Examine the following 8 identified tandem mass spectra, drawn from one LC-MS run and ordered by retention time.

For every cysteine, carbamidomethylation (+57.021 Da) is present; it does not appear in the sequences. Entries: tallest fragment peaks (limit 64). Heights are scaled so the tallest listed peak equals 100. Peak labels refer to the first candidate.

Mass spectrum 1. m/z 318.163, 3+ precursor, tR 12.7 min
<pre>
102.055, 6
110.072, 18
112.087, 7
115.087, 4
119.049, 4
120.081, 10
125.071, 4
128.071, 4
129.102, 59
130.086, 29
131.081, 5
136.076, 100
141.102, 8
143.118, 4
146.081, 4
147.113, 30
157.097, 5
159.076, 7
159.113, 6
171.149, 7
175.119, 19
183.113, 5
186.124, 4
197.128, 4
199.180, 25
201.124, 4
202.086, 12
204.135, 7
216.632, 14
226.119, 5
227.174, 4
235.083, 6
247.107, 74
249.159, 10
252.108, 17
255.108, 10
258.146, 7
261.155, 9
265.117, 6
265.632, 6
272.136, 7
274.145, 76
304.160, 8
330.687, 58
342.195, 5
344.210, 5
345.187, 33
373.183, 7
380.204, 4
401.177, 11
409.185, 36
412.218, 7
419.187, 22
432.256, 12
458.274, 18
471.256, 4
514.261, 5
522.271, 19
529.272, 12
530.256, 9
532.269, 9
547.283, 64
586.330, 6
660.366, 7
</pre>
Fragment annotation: 147.113 is y1, 432.256 is y3, 216.632 is y3^2, 547.283 is y4, 274.145 is y4^2, 660.366 is y5, 330.687 is y5^2, 412.218 is y6^2, 129.102 is y1-18, 130.086 is y1-17, 258.146 is y2-18, 529.272 is y4-18, 530.256 is y4-17, 265.632 is y4-17^2, 102.055 is a1, 265.117 is a2, 272.136 is int(DR), 401.177 is int(DRE), 514.261 is int(IDRE), 112.087 is Imm-R-17, 136.076 is Imm-Y
Matches:
1) EYIDREK [very high, 99%]
Formula: C41H65N11O15

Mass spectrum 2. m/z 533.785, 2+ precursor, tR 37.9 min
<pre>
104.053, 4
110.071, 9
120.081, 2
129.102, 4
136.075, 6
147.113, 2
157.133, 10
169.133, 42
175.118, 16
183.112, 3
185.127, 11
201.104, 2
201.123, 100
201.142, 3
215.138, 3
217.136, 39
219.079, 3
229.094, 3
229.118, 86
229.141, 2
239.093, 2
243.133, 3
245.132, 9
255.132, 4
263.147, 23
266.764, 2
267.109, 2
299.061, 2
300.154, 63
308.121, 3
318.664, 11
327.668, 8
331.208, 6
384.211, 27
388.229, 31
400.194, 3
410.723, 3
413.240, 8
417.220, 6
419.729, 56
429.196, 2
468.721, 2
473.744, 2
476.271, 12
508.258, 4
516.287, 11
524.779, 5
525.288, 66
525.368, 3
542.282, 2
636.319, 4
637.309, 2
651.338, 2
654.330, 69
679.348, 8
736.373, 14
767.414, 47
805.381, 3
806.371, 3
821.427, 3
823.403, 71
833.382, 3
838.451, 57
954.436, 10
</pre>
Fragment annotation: 175.118 is y1, 331.208 is y3, 388.229 is y4, 525.288 is y5, 263.147 is y5^2, 654.330 is y6, 327.668 is y6^2, 767.414 is y7, 384.211 is y7^2, 838.451 is y8, 419.729 is y8^2, 476.271 is y9^2, 229.118 is b2, 300.154 is b3, 413.240 is b4, 542.282 is b5, 508.258 is y5-17, 636.319 is y6-18, 637.309 is y6-17, 318.664 is y6-18^2, 821.427 is y8-17, 410.723 is y8-18^2, 201.123 is a2, 524.779 is precursor-18^2, 157.133 is int(LA-28), 185.127 is int(LA), 215.138 is int(LE-28), 243.133 is int(LE), 267.109 is int(EH), 110.071 is Imm-H
Matches:
1) DLALEHGGVR [very high, 99%]
Formula: C45H75N15O15

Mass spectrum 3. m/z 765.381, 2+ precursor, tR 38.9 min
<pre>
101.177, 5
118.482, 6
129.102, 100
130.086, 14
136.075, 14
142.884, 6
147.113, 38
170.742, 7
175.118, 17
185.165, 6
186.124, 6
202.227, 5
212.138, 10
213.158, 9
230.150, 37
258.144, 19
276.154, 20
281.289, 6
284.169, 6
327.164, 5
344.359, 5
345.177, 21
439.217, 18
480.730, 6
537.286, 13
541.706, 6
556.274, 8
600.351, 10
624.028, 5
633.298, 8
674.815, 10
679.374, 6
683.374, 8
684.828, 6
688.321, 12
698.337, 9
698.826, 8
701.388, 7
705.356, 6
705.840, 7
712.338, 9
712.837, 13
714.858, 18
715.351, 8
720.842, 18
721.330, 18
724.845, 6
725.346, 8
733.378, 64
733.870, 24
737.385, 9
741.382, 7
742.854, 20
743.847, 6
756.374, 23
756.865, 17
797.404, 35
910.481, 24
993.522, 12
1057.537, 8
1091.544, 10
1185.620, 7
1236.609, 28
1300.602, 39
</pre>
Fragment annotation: 147.113 is y1, 276.154 is y2, 439.217 is y3, 797.404 is y7, 910.481 is y8, 1057.537 is y9, 1300.602 is y11, 714.858 is y12^2, 230.150 is b2, 345.177 is b3, 1091.544 is b10, 129.102 is y1-18, 130.086 is y1-17, 258.144 is y2-18, 993.522 is y9-64, 705.840 is y12-18^2, 212.138 is b2-18, 327.164 is b3-18, 556.274 is b5-64, 715.351 is b6-18, 480.730 is b9-18^2, 1236.609 is b11-18, 733.378 is precursor-64^2, 756.374 is precursor-18^2, 756.865 is precursor-17^2, 136.075 is Imm-Y
Matches:
1) TKDQM(+15.99)LGSTLYEK [very high, 99%]
Formula: C65H108N16O24S

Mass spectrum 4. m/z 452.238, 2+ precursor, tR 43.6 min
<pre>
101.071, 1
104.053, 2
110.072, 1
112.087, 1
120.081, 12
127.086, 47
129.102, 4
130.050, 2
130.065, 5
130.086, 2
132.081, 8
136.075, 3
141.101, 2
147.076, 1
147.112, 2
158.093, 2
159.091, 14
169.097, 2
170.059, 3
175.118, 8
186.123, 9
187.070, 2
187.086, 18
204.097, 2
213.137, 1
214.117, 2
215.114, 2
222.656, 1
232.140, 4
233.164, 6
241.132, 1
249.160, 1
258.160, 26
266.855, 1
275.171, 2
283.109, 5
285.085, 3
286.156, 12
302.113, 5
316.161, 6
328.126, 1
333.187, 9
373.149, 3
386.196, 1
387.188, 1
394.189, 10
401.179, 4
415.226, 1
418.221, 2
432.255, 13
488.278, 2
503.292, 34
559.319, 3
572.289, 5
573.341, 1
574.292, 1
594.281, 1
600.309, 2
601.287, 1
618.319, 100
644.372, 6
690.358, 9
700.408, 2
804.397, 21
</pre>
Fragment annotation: 175.118 is y1, 232.140 is y2, 333.187 is y3, 432.255 is y4, 503.292 is y5, 618.319 is y6, 804.397 is y7, 286.156 is b2, 401.179 is b3, 158.093 is y1-17, 215.114 is y2-17, 316.161 is y3-17, 415.226 is y4-17, 600.309 is y6-18, 601.287 is y6-17, 394.189 is y7-17^2, 258.160 is a2, 187.070 is int(DA), 302.113 is int(WD), 373.149 is int(WDA), 387.188 is int(DAVT), 112.087 is Imm-R-17, 159.091 is Imm-W
Matches:
1) VWDAVTGR [very high, 99%]
Formula: C40H62N12O12

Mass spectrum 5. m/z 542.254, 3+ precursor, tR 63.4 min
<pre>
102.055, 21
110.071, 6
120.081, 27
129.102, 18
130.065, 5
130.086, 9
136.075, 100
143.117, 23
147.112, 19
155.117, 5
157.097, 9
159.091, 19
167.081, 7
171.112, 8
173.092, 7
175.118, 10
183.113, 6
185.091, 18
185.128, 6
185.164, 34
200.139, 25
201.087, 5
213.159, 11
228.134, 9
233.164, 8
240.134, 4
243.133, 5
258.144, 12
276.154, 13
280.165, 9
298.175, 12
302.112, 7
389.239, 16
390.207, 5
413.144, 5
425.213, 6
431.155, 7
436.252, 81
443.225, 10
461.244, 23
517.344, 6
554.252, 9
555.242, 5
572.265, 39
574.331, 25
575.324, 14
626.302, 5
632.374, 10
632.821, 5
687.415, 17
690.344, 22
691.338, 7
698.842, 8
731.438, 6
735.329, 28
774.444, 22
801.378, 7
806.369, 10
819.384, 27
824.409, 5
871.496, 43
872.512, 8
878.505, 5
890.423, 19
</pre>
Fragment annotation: 147.112 is y1, 276.154 is y2, 389.239 is y3, 690.344 is y5, 819.384 is y6, 890.423 is y7, 443.225 is b4, 572.265 is b5, 735.329 is b6, 806.369 is b7, 129.102 is y1-18, 130.086 is y1-17, 258.144 is y2-18, 801.378 is y6-18, 425.213 is b4-18, 554.252 is b5-18, 555.242 is b5-17, 413.144 is int(EDW-18), 431.155 is int(EDW), 102.055 is Imm-E, 136.075 is Imm-Y, 159.091 is Imm-W
Matches:
1) KGQEEYAEDWLEK [very high, 99%]
Formula: C72H105N17O26

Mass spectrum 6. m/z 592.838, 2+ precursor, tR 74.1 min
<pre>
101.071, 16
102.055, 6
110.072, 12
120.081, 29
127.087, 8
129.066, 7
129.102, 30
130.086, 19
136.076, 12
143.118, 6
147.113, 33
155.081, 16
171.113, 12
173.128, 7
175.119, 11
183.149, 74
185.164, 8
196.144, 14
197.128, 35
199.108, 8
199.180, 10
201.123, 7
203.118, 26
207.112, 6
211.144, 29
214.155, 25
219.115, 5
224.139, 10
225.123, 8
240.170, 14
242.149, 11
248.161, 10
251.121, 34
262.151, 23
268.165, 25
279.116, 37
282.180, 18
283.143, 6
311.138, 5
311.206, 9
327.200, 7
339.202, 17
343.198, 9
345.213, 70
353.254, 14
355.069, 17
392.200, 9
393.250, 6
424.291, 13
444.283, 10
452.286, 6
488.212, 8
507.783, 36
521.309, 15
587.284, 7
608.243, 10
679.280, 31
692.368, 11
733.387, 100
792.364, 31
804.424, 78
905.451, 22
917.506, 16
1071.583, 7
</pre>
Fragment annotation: 147.113 is y1, 393.250 is y3, 521.309 is y5, 733.387 is y7, 804.424 is y8, 917.506 is y9, 507.783 is y10^2, 1071.583 is y11, 171.113 is b2, 268.165 is b3, 452.286 is b5, 129.102 is y1-18, 130.086 is y1-17, 143.118 is a2, 240.170 is a3, 424.291 is a5, 282.180 is int(PIA), 339.202 is int(GPIA), 488.212 is int(PDGAF), 587.284 is int(PDGAFV), 120.081 is Imm-F
Matches:
1) LGPIAPDGAFVK [very high, 99%]
Formula: C56H89N13O15

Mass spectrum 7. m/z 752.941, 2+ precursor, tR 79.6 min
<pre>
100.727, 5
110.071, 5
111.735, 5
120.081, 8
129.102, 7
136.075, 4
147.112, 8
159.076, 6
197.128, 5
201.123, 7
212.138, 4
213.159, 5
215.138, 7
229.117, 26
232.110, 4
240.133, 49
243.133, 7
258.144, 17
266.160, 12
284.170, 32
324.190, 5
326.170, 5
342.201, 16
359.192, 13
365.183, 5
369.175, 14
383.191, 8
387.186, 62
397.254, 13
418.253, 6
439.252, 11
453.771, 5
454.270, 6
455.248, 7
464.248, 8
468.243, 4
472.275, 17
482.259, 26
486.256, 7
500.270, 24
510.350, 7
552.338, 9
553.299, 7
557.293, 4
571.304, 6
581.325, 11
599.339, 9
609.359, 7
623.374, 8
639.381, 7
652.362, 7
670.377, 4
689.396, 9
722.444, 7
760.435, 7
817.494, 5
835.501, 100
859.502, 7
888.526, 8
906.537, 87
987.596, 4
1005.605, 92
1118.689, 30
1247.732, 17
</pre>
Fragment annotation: 147.112 is y1, 284.170 is y2, 397.254 is y3, 639.381 is y5, 835.501 is y7, 418.253 is y7^2, 906.537 is y8, 453.771 is y8^2, 1005.605 is y9, 1118.689 is y10, 1247.732 is y11, 159.076 is b2, 258.144 is b3, 387.186 is b4, 500.270 is b5, 599.339 is b6, 670.377 is b7, 129.102 is y1-18, 266.160 is y2-18, 817.494 is y7-18, 888.526 is y8-18, 987.596 is y9-18, 240.133 is b3-18, 369.175 is b4-18, 482.259 is b5-18, 581.325 is b6-18, 652.362 is b7-18, 359.192 is a4, 472.275 is a5, 197.128 is int(PV), 201.123 is int(TV), 213.159 is int(IV), 215.138 is int(EI-28), 229.117 is int(VE), 243.133 is int(EI), 324.190 is int(VEI-18), 326.170 is int(PVE), 342.201 is int(VEI), 439.252 is int(PVEL), 552.338 is int(PVELI), 689.396 is int(PVELIH), 110.071 is Imm-H, 454.270 is y8^2 13C
Matches:
1) GTVEIVAPVELIHK [very high, 99%]
Formula: C69H117N17O20

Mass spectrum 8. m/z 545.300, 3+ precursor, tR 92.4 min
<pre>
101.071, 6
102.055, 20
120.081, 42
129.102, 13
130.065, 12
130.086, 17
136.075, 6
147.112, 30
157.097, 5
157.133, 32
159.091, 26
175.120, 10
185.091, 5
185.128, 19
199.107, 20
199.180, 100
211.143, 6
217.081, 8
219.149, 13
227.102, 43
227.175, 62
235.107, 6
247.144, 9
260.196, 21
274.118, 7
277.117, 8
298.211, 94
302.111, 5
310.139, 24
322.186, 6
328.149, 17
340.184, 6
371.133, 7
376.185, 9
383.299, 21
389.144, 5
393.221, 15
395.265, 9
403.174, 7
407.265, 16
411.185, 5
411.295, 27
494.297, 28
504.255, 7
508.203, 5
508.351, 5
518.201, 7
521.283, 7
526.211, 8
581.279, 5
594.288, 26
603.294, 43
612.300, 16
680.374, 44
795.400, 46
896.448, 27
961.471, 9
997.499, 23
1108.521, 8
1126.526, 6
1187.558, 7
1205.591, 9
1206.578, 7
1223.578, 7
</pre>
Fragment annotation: 147.112 is y1, 260.196 is y2, 407.265 is y3, 494.297 is y4, 680.374 is y5, 795.400 is y6, 896.448 is y7, 997.499 is y8, 612.300 is y10^2, 227.175 is b2, 298.211 is b3, 411.295 is b4, 508.351 is b5, 129.102 is y1-18, 130.086 is y1-17, 1108.521 is y9-18, 603.294 is y10-18^2, 199.180 is a2, 383.299 is a4, 157.133 is int(IA-28), 185.128 is int(IA), 199.107 is int(PE-28), 211.143 is int(IP), 217.081 is int(TD), 227.102 is int(PE), 235.107 is int(SF), 274.118 is int(WS), 302.111 is int(DW), 310.139 is int(PET-18), 328.149 is int(PET), 340.184 is int(IPE), 371.133 is int(DWS-18), 389.144 is int(DWS), 395.265 is int(IAIP), 102.055 is Imm-E, 120.081 is Imm-F, 159.091 is Imm-W
Matches:
1) IIAIPETTDWSFLK [very high, 99%]
Formula: C78H120N16O22

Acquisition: The sample was prepared from Marchantia polymorpha. Recorded for this sample: run type: fraction series; material: thallus with rhizoids; pooled conditions: Tak-1, Tak-2, Mpfer-1, Mpmri-1; extract: strong cation exchange fractionation; fraction: SCX fraction 8. Digested with trypsin. Spectra were acquired by HCD fragmentation; the instrument was Q Exactive Plus.